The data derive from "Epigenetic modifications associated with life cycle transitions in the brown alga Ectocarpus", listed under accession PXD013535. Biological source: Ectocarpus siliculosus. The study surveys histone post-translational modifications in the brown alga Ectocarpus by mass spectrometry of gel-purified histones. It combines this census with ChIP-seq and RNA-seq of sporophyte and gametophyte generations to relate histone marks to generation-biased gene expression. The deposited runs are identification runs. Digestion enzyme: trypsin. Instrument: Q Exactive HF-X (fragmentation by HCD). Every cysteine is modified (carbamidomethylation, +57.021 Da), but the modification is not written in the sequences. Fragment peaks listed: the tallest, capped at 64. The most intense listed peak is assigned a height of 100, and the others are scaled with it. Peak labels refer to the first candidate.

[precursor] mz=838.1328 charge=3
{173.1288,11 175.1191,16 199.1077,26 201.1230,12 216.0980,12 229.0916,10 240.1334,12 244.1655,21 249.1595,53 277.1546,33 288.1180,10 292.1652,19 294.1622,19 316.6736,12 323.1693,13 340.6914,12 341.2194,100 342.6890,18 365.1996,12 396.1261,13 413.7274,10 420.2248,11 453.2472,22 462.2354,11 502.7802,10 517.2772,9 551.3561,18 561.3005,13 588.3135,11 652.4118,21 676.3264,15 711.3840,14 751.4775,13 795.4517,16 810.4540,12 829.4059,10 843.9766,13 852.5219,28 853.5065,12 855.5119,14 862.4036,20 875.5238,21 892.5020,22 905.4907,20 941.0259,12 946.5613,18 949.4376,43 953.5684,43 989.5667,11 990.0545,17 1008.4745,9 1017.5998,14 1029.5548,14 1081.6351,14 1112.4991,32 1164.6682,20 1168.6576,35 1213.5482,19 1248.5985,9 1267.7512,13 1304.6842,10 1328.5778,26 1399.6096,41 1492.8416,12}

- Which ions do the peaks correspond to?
    244.17 y2 +PK
  341.22 y3 +P
  551.36 y5 +PL
  652.41 y6 +T
  751.48 y7 +V
  852.52 y8 +T
  953.57 y9 +T
  1081.64 y10 +Q
  1168.66 y11 +S
  1492.84 y14 +PQV
  795.45 y15++ +P
  843.98 y16++ +P
  892.50 y17++ +P
  941.03 y18++ +P
  989.57 y19++ +P
  240.13 b3 +AAP
  323.17 b4-H2O
  420.22 b5-H2O
  517.28 b6-H2O
  711.38 b8-H2O
  905.49 b10-H2O
  292.17 internal PPP

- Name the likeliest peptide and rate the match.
  AAPTPPPPPPPPQVSQTTVTPLPPK (99%)

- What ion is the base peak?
  The ion y3 accounts for m/z 341.2194: the last 3 residues (PPK), charge 1+.